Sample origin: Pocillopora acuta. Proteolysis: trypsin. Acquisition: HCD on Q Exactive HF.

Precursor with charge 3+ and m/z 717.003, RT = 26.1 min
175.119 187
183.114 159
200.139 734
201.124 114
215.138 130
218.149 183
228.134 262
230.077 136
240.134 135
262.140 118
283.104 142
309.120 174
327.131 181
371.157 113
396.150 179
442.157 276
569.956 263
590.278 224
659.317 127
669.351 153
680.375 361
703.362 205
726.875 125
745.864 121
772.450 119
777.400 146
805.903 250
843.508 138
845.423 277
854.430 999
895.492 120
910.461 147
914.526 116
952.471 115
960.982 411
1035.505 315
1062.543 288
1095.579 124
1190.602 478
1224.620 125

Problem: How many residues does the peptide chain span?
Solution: Residues: 20.

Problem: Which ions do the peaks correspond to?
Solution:
y_2-H2O: 200.139
y_2-NH3: 201.124
y_2: 218.149
int(ND): 230.077
b_3-H2O: 309.120
b_3: 327.131
int(DPGT): 371.157
b_4: 442.157
y_12++: 669.351
y_6: 680.375
y_13++: 726.875
y_14++: 777.400
y_15++: 805.903
y_16-H2O++: 845.423
y_16++: 854.430
y_8: 895.492
y_10: 1095.579
y_11: 1224.620

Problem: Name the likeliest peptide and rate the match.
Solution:
* (pyro)-QTNDPGTDLEEASKPLHDAK, 99%

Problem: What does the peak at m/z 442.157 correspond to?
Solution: m/z 442.157 is due to b_4, that is, the first 4 residues (QTND), charge 1+.